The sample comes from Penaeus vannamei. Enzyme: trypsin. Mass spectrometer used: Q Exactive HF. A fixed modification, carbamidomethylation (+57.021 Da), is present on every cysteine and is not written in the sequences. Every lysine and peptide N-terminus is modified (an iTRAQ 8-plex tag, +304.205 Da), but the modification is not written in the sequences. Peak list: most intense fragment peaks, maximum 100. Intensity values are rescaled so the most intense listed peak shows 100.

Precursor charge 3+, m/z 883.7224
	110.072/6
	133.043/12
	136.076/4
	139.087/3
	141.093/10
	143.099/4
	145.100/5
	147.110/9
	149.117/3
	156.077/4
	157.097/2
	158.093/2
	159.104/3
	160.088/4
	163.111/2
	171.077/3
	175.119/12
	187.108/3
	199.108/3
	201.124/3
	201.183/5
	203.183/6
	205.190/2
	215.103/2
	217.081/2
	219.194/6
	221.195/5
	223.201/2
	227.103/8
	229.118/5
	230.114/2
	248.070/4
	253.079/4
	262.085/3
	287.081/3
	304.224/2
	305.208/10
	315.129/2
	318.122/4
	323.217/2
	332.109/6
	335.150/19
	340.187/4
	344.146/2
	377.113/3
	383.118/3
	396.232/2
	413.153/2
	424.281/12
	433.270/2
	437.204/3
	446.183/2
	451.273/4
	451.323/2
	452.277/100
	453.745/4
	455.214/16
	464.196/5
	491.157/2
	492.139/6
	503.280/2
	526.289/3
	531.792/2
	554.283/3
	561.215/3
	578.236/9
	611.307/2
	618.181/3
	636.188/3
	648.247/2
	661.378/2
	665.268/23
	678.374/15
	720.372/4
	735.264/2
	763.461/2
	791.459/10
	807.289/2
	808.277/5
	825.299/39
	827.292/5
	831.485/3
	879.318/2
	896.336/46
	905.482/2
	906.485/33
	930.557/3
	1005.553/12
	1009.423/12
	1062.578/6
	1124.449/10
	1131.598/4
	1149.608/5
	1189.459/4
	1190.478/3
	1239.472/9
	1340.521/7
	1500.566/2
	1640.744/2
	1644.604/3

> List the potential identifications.
FPEIDVGSCTDDLACSNECR (confidence 0.99)

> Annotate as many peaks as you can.
- 175.119: y1
- 335.150: y2
- 464.196: y3
- 578.236: y4
- 665.268: y5
- 825.299: y6
- 413.153: y6²⁺
- 896.336: y7
- 1009.423: y8
- 1124.449: y9
- 1239.472: y10
- 1340.521: y11
- 1500.566: y12
- 1644.604: y14
- 452.277: b1
- 678.374: b3
- 791.459: b4
- 906.485: b5
- 1005.553: b6
- 1062.578: b7
- 1149.608: b8
- 1640.744: b12
- 158.093: y1-NH3
- 318.122: y2-NH3
- 446.183: y3-H2O
- 561.215: y4-NH3
- 648.247: y5-NH3
- 807.289: y6-H2O
- 808.277: y6-NH3
- 879.318: y7-NH3
- 1131.598: b8-H2O
- 424.281: a1
- 763.461: a4
- 157.097: internal VG
- 187.108: internal DV-CO
- 199.108: internal PE-CO
- 201.124: internal ID-CO
- 215.103: internal DV
- 217.081: internal TD
- 227.103: internal PE
- 229.118: internal ID
- 248.070: internal SC
- 262.085: internal CT
- 332.109: internal TDD
- 340.187: internal PEI
- 344.146: internal DDL
- 377.113: internal CTD
- 455.214: internal PEID
- 491.157: internal CSNE
- 492.139: internal CTDD
- 554.283: internal PEIDV
- 611.307: internal PEIDVG
- 133.043: immonium C(cam)

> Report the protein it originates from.
Uncharacterized protein (C7M84_016032, A0A3R7QFQ3), residues 43 to 62.